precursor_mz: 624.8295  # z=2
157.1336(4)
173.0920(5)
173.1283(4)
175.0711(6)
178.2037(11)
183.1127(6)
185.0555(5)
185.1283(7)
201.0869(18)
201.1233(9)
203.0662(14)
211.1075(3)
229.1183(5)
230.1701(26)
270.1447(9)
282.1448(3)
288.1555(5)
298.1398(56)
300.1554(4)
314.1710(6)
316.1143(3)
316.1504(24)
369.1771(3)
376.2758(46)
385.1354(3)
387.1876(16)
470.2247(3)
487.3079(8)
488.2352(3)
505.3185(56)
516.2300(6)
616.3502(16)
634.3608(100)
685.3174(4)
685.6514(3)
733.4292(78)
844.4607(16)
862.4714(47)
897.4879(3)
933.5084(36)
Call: DSLAEVEEK[TMT6plex] (prob. 99%)
Elemental formula: C50[13C]4H90N11[15N]O21
Calculated monoisotopic mass: 1247.6448 Da
Matched intensity: 95%
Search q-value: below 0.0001
Order not shown by the fragments: D1-S2
Labelled peaks:
m/z 634.3608: y3
m/z 733.4292: y4
m/z 298.1398: b3-18
m/z 505.3185: y2
m/z 862.4714: y5
m/z 376.2758: y1
m/z 933.5084: y6
m/z 230.1701: tag ion
m/z 316.1504: b3
m/z 201.0869: internal AE
m/z 844.4607: y5-18
m/z 616.3502: y3-18
m/z 387.1876: b4
m/z 203.0662: b2
m/z 201.1233: internal SL
m/z 487.3079: y2-18
m/z 185.1283: internal LA
m/z 183.1127: internal SL-18
m/z 314.1710: internal LAE
m/z 516.2300: b5
m/z 175.0711: a2
m/z 185.0555: b2-18
m/z 173.0920: internal AE-28
m/z 288.1555: a3
m/z 229.1183: internal EV
m/z 157.1336: internal LA-28
m/z 173.1283: internal SL-28
m/z 300.1554: internal AEV
m/z 488.2352: a5
m/z 369.1771: b4-18
m/z 282.1448: internal AEV-18
m/z 211.1075: internal EV-18

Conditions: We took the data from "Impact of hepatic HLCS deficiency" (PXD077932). Material from Mus musculus was analysed. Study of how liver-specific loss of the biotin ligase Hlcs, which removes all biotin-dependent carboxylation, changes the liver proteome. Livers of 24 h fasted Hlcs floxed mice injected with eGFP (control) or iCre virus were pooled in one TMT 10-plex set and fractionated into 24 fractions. Sample details: run type: fraction series; material: liver; genotype: Hlcs floxed; time: 24 h fasted; tmt mix: eGFP-injected control and iCre-injected Hlcs liver knockout; fraction: 22. Proteolysis: trypsin. Fragmentation was carried out by HCD, with Orbitrap Fusion Lumos as the instrument.